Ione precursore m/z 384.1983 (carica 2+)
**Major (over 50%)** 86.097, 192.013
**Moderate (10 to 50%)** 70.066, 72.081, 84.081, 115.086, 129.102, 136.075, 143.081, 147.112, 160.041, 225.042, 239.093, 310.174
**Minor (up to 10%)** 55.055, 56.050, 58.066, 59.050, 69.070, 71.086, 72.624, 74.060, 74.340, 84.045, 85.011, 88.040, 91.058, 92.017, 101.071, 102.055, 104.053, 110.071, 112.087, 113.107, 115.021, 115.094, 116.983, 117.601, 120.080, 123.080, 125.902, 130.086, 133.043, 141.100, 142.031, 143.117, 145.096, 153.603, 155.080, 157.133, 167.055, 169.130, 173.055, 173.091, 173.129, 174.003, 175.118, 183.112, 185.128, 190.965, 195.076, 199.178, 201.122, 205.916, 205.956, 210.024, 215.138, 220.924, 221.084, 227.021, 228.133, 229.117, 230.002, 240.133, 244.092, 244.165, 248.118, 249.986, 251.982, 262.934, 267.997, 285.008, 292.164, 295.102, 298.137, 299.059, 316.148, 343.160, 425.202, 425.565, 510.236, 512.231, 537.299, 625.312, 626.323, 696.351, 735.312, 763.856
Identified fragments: imm. K-NH3 at 84.081 | imm. L/I at 86.097 | imm. D at 88.040 | a2 at 115.086 | y1-H2O at 129.102 | y1-NH3 at 130.086 | imm. Y at 136.075 | b2 at 143.081 | y1 at 147.112 | y2-H2O at 292.164 | internal LSD-H2O at 298.137 | y2 at 310.174 | internal LSD at 316.148 | y3 at 425.202 | y4 at 512.231 | y5 at 625.312 | y6 at 696.351
Sequence: AALSDYK (prob. 0.99)
Modifications: none
Molecular formula: C34H54N8O12
Theoretical neutral mass: 766.3861 Da
Precursor mass error: -5.3 ppm
Share of listed intensity explained: 47%
Cleavages seen: 6 of 6
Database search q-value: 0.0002
Protein match: Iron-sulfur cluster assembly scaffold protein IscU (iscU, A0A0K2GID4)
Location: 115-121
Organism: Nitrospira moscoviensis

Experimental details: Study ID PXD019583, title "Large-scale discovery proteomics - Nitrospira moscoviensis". The sample under study is from Nitrospira moscoviensis. Conditions of this sample: run type: fraction series; strain: M-1; genome: NZ_CP011801.1; material: cells; medium: NOB mineral salts medium with nitrite; setting: membrane bioreactor, steady state; extract: soluble protein fraction, high pH reversed-phase fractionated; fraction: high pH fraction 2. Digestion protease: trypsin. Run on Q Exactive.